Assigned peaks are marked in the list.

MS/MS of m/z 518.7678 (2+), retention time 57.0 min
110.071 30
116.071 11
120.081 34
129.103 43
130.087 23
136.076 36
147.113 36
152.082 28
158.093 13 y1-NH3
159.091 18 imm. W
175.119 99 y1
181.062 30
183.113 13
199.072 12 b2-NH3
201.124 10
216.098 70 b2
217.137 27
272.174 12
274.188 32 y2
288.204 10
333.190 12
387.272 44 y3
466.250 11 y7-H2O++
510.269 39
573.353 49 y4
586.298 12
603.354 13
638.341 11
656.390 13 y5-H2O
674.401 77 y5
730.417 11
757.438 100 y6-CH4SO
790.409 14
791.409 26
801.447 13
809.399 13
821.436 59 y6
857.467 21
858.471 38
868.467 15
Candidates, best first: {"SQM[Oxidation]TWIVR": "high"}
Calculated mass: 1035.5172 Da
Bond coverage: 6 of 7
Source protein: Aspartate aminotransferase (A0A8R1WID8)
Location: 279-286
Neutral mass: 1035.521 Da

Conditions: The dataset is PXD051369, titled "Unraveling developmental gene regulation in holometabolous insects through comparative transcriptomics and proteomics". The sample comes from Bombyx mori. Experimental condition: material: whole animal; time: pupa, day 3 post-pupation; stage: pupa. Enzyme: trypsin. Note that the data were acquired on Orbitrap Exploris 480 with HCD fragmentation.